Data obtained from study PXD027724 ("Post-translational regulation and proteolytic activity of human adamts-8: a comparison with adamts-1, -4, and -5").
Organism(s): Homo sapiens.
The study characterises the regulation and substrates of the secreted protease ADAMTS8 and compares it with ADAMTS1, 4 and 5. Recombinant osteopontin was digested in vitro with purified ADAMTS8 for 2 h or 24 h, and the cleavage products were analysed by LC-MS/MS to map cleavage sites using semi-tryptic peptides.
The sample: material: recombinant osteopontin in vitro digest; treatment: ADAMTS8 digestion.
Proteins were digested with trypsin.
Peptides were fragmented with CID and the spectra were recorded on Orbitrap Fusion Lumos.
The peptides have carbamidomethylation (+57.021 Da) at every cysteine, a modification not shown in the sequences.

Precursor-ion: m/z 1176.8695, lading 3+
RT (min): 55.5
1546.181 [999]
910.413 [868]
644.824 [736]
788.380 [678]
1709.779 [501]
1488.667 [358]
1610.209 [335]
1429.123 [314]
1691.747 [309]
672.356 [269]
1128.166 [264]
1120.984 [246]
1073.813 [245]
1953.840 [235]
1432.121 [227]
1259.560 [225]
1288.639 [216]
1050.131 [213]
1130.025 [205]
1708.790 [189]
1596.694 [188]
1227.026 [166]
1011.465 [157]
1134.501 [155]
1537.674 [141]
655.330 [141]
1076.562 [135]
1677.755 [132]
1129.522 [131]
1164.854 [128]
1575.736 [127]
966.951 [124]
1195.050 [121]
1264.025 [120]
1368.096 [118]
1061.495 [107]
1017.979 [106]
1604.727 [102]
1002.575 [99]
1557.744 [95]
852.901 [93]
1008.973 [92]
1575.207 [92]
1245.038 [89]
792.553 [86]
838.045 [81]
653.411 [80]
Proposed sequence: FRRPDIQYPDATDEDITSHMESEELN[Deamidated]GAYK
Estimated confidence: 95%
Formula: C151H226N40O56S | Calculated monoisotopic mass: 3527.5787 Da | Share of listed intensity explained: 78% | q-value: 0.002 | From protein: Osteopontin (SPP1, P10451) | Measured neutral mass: 3527.587 Da | Order not shown by the fragments: F1-D5, I6-Y8, P9-D10, A11-D13, T17-H19, S22-E24, G27-A28
Fragment assignments:
- b10 2+, 644.824
- b5-NH3, 655.330
- b5, 672.356
- b13 2+, 788.380
- b14 2+, 852.901
- b15 2+, 910.413
- b16 2+, 966.951
- b17-NH3 2+, 1008.973
- y9, 1011.465
- b8, 1076.562
- y20 2+, 1120.984
- b19 2+, 1129.522
- b19 2+ M+1, 1130.025
- b20 2+, 1195.050
- y22 2+, 1227.026
- b21 2+, 1259.560
- b10, 1288.639
- y25 2+, 1429.123
- b24 2+, 1432.121
- b25 2+, 1488.667
- b26-NH3 2+, 1537.674
- b26 2+, 1546.181
- b13-H2O, 1557.744
- b13, 1575.736
- y14, 1596.694
- b28 2+, 1610.209
- b29 2+, 1691.747
- y15, 1709.779
- y17, 1953.840